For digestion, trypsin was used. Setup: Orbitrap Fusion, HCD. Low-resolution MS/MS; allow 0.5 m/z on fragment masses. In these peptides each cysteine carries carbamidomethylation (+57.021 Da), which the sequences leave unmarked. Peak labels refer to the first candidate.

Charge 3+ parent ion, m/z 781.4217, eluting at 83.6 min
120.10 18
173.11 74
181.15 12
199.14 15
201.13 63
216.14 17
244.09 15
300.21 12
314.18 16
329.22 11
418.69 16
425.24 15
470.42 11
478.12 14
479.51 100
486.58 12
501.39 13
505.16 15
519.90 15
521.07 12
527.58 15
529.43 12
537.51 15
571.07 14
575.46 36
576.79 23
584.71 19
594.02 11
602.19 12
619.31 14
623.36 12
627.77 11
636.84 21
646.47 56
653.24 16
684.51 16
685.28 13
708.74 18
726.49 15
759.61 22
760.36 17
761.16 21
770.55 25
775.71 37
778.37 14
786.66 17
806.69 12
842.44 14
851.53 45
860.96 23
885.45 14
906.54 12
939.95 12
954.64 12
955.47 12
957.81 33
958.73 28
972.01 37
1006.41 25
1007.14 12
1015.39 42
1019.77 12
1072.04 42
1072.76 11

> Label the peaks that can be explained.
  575.46 y(4)+
  646.47 y(5)+ +A
  759.61 y(6)+ +L
  957.81 y(8)+ +PT
  479.51 y(8)++
  708.74 y(12)++
  786.66 y(13)++ +R
  1015.39 y(17)++
  1072.04 y(18)++ +I
  201.13 b(2)+ +SI
  314.18 b(3)+ +I
  529.43 b(5)+ +SQ
  173.11 a(2)+
  775.71 precursor-H2O+++

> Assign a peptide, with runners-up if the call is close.
SIISQIERNETNPTLATIWR 0.99

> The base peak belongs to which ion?
m/z 479.51 represents y(8)++, namely the last 8 residues (PTLATIWR), charge 2+.

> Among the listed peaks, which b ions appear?
b2, b3 and b5.

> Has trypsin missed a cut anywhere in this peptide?
1 in total, after R8.